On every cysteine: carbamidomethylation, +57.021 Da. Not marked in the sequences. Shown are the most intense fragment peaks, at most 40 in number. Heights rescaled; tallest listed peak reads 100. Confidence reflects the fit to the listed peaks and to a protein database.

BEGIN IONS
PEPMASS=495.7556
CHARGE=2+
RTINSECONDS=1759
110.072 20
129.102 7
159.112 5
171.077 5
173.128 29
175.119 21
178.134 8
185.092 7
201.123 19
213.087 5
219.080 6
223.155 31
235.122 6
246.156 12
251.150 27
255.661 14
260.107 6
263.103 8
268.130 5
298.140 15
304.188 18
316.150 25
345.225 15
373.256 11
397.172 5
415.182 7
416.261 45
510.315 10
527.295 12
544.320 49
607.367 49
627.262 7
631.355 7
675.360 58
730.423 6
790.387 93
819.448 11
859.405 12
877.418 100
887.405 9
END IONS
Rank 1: LSDMQAVAR [0.99]
Formula: C40H71N13O14S | Calculated monoisotopic mass: 989.4964 Da | Matched intensity: 63% | Protein: Beta-1,3-galactosyl-O-glycosyl-glycoprotein beta-1,6-N-acetylglucosaminyltransferase (GCNT1, Q02742) | Measured neutral mass: 989.497 Da | Residues the ladder does not order: none
Interpreted peaks: 877.42 y8 | 790.39 y7 | 675.36 y6 | 544.32 y5 | 416.26 y4 | 173.13 a2 | 316.15 b3 | 175.12 y1 | 201.12 b2 | 298.14 b3-H2O | 345.23 y3 | 246.16 y2 | 527.30 y5-NH3 | 859.41 y8-H2O | 260.11 internal MQ

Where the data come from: Sampled organism(s): Homo sapiens. Note that fragmentation was by HCD.